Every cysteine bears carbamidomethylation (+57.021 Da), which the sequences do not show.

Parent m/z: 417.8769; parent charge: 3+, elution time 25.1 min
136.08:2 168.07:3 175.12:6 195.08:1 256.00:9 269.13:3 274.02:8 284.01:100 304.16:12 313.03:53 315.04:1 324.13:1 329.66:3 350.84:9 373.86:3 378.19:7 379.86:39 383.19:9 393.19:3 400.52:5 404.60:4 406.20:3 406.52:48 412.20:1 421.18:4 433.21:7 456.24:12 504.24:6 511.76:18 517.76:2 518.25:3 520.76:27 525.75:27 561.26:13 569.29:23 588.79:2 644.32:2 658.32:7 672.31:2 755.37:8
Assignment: NPERPPGAEER
Conf.: confident
Formula: C51H82N18O19; Precursor error: +6.8 ppm; Explained intensity: 38%; Bonds covered: 10 of 10; Protein: Protein HEXIM1 (HEXIM1, O94992); Species: Homo sapiens; Precursor neutral mass: 1250.609 Da
Marked peaks: 175.12 y1, 304.16 y2, 433.21 y3, 504.24 y4, 561.26 y5, 658.32 y6, 329.66 y6²⁺, 755.37 y7, 378.19 y7²⁺, 456.24 y8²⁺, 520.76 y9²⁺, 569.29 y10²⁺, 379.86 y10³⁺, 511.76 y9-H2O²⁺, 195.08 b2-NH3, 412.20 precursor-NH3³⁺

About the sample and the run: The sample was sourced from Homo sapiens. Peptide fragmentation: HCD.